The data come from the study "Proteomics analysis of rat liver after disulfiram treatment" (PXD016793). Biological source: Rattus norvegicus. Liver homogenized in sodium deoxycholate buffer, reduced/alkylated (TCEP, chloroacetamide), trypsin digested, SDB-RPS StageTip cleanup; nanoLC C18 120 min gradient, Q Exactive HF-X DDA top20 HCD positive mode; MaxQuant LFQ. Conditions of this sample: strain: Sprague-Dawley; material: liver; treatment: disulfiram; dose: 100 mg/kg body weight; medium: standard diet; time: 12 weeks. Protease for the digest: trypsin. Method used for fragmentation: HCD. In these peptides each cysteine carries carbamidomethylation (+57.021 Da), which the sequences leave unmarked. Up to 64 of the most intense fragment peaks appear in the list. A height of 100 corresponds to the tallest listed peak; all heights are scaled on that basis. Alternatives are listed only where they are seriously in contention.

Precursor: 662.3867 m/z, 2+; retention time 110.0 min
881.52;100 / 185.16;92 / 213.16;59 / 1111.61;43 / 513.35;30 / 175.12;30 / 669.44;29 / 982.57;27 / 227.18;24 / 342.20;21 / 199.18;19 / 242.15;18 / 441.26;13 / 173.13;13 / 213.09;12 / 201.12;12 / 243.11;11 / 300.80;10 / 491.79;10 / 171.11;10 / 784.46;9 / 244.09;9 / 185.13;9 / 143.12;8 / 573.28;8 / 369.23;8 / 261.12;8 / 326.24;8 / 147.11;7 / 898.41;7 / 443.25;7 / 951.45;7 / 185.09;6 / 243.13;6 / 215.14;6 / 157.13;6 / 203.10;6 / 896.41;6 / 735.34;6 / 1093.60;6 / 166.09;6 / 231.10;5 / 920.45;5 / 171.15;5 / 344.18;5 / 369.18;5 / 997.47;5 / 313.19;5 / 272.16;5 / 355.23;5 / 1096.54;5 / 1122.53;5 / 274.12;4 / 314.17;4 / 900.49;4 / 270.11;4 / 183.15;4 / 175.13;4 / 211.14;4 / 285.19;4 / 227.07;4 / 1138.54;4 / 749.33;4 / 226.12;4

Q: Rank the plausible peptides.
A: VIETPDGVPIKR (confidence 0.99)

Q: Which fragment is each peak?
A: y1 175.12; y4 513.35; y6 669.44; y7 784.46; y8 881.52; y8++ 441.26; y9 982.57; y9++ 491.79; y10 1111.61; b2 213.16; b3 342.20; b4 443.25; y10-H2O 1093.60; a2 185.16; int(PI-CO) 183.15; int(PD-CO) 185.09; int(ET-CO) 203.10; int(PI) 211.14; int(PD) 213.09; int(IE-CO) 215.14; int(ET) 231.10; int(IE) 243.13; int(PDG) 270.11; int(IET) 344.18; int(PDGV) 369.18

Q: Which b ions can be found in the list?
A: b2, b3 and b4.